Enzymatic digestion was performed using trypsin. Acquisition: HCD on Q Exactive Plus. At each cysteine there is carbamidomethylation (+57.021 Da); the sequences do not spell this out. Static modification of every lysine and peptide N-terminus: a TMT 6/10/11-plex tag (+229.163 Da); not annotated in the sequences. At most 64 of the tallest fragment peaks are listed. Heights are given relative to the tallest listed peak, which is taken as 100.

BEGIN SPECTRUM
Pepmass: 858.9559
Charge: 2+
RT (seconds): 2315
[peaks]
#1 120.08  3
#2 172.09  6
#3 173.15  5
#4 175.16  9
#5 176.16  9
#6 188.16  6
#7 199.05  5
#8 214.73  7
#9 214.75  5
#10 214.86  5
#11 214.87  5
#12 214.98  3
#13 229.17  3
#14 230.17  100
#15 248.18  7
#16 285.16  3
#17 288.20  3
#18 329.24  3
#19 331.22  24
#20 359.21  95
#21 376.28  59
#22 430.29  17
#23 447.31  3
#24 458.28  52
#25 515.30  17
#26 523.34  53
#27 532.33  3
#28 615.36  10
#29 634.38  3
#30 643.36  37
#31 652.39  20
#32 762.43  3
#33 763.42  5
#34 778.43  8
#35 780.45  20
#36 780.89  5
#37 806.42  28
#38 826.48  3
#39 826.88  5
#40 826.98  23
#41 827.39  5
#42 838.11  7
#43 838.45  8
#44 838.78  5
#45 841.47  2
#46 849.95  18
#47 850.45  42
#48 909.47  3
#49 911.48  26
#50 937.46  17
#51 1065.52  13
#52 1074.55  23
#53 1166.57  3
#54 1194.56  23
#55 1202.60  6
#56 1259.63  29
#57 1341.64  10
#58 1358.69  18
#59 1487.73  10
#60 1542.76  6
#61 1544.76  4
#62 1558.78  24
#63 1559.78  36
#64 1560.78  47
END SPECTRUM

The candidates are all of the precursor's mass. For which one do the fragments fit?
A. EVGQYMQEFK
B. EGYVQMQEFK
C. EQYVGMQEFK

It is A, EVGQYMQEFK.

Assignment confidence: firm, 99%
Fragment annotation:
imm. F	120.08
tag ion	230.17
VGQ internal	285.16
a1	331.22
b1	359.21
y1	376.28
a2	430.29
b2	458.28
b3	515.30
y2	523.34
a4	615.36
y3-18	634.38
b4	643.36
y3	652.39
y4-18	762.43
y4-17	763.42
a5	778.43
y4	780.45
b5	806.42
prec-18^2	849.95
prec-17^2	850.45
a6	909.47
y5	911.48
b6	937.46
b7	1065.52
y6	1074.55
a8	1166.57
b8	1194.56
y7	1202.60
y8	1259.63
b9	1341.64
y9	1358.69